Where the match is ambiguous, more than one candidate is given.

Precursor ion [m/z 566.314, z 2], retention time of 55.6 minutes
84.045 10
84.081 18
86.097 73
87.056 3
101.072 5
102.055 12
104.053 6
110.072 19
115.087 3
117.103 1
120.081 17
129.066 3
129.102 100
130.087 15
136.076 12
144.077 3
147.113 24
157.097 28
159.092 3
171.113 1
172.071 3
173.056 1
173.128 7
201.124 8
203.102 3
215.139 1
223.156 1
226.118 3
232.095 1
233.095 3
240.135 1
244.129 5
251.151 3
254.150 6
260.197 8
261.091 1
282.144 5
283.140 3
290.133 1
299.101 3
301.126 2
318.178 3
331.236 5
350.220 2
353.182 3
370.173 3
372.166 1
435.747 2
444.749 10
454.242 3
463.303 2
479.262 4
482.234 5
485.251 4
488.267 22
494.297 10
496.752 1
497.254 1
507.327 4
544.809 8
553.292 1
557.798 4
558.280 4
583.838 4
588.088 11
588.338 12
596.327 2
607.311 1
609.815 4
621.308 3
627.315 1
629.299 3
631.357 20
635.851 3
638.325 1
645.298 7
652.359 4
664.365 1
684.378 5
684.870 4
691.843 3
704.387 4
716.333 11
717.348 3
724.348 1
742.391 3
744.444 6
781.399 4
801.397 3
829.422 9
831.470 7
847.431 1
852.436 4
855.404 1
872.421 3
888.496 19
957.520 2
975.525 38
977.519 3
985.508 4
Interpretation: (carb)-ISGSIHYALK (prob. 99%)
Molecular formula: C51H82N14O15; Bond coverage: 9 of 9; Protein's organism: Homo sapiens
Ion assignments:
immonium K-NH3	84.081
immonium L/I	86.097
immonium H	110.072
a1	129.102
y1-NH3	130.087
immonium Y	136.076
y1	147.113
b1	157.097
SI-CO internal	173.128
SI internal	201.124
IH-CO internal	223.156
b2-H2O	226.118
SGS internal	232.095
b2	244.129
IH internal	251.151
y2	260.197
b3-H2O	283.140
y3	331.236
b4-H2O	370.173
HYA internal	372.166
y8-H2O++	435.747
y8++	444.749
y9-H2O++	479.262
IHYA internal	485.251
y9++	488.267
y4	494.297
precursor-NH3++	557.798
y5	631.357
b6	638.325
y6	744.444
b7	801.397
y7	831.470
b8	872.421
y8	888.496
y9-H2O	957.520
y9	975.525
b9	985.508

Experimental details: The sample derives from Homo sapiens. Conditions of this sample: strain: U2OS; treatment: hydroxyurea; time: 24 h; extract: His10-SUMO-2 conjugate purification (denaturing). Proteins were subjected to digestion with trypsin. Fragmentation by HCD.